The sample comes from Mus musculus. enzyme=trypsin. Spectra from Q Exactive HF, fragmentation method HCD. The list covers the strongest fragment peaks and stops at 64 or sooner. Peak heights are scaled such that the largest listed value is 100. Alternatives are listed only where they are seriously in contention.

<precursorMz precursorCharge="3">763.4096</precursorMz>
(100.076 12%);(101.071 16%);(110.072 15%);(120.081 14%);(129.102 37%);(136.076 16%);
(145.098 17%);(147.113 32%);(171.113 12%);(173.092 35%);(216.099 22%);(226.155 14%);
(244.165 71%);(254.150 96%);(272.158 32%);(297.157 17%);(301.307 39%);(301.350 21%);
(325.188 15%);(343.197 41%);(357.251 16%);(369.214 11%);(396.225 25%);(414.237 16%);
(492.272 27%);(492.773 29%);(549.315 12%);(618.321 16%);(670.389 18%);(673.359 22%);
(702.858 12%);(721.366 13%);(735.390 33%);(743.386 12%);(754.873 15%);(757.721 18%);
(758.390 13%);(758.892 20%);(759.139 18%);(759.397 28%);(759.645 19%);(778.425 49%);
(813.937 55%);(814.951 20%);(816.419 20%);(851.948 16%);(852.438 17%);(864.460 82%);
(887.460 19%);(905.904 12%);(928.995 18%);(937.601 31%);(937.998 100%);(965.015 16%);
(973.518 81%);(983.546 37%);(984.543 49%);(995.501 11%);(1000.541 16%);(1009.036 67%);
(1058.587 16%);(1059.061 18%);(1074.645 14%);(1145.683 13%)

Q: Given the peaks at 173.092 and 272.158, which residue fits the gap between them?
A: It works out to 99.066, which fits valine (V) (residue mass 99.068).

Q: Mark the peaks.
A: {"y1": 147.113, "y2": 244.165, "y3": 357.251, "y8": 937.601, "y9": 1074.645, "y10": 1145.683, "y12 2+": 670.389, "y14 2+": 778.425, "y15 2+": 813.937, "y16 2+": 864.460, "y17 2+": 937.998, "y18 2+": 973.518, "y19 2+": 1009.036, "y20 2+": 1058.587, "b2": 173.092, "b3": 272.158, "b4": 343.197, "b5": 414.237, "b17 2+": 852.438, "y1-H2O": 129.102, "y2-H2O": 226.155, "y17-H2O 2+": 928.995, "y18-NH3 2+": 965.015, "y19-NH3 2+": 1000.541, "b3-H2O": 254.150, "b4-H2O": 325.188, "b5-H2O": 396.225, "a2": 145.098, "precursor-NH3 3+": 757.721, "internal VA": 171.113, "immonium H": 110.072, "immonium F": 120.081}

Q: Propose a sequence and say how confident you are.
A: ATVAAFTASEGHAHPRVVELPK (firm, 99%)

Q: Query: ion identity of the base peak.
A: m/z 937.998 is due to y17 2+, that is, the last 17 residues (FTASEGHAHPRVVELPK), charge 2+.

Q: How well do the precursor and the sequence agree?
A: The deviation from the calculated m/z of 763.4097 is -0.1 ppm.

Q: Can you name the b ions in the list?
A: b2, b3, b4, b5 and b17.

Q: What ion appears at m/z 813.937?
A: Peak at m/z 813.937, assigned y15 2+: the last 15 residues (ASEGHAHPRVVELPK), charge 2+.